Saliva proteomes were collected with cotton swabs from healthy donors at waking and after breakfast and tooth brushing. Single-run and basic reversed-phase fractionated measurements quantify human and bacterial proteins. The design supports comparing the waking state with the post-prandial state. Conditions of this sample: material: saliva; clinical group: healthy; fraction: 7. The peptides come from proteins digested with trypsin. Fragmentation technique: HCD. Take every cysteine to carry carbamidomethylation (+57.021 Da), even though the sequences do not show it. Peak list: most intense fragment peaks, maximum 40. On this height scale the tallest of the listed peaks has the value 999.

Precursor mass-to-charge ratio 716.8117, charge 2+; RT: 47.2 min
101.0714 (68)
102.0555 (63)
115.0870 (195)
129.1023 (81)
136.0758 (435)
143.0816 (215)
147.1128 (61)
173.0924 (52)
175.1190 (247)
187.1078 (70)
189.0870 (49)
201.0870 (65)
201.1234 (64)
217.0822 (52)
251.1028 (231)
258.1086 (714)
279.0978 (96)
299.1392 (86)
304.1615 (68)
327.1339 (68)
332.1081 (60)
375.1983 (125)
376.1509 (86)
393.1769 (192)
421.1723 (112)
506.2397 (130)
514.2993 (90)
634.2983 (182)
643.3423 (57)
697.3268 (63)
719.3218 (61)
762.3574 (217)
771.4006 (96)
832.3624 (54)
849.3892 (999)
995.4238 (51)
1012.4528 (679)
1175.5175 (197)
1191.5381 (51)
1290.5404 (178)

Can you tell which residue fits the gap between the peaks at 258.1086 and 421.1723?
For a gap of 163.0637, the match is tyrosine (Y), with residue mass 163.0633.

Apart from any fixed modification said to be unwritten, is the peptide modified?
The answer is yes: deamidation on Q11.

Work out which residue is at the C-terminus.
Arginine, written R.

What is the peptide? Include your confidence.
AADYYSQQMAQ[+0.9840]R (99%)

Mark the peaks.
849.39 is y7; 258.11 is b3; 1012.45 is y8; 136.08 is imm Y; 175.12 is y1; 251.10 is internal YS; 762.36 is y6; 143.08 is b2; 1175.52 is y9; 115.09 is a2; 393.18 is a4; 634.30 is y5; 1290.54 is y10; 506.24 is y4; 375.20 is y3; 421.17 is b4; 279.10 is internal DY; 299.14 is internal YY-CO; 304.16 is y2; 327.13 is internal YY; 101.07 is imm Q; 201.09 is internal AQ[+0.9840]; 832.36 is y7-NH3; 173.09 is internal AQ[+0.9840]-CO; 995.42 is y8-NH3

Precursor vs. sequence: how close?
The error is 0.0 ppm, given a calculated m/z of 716.8117.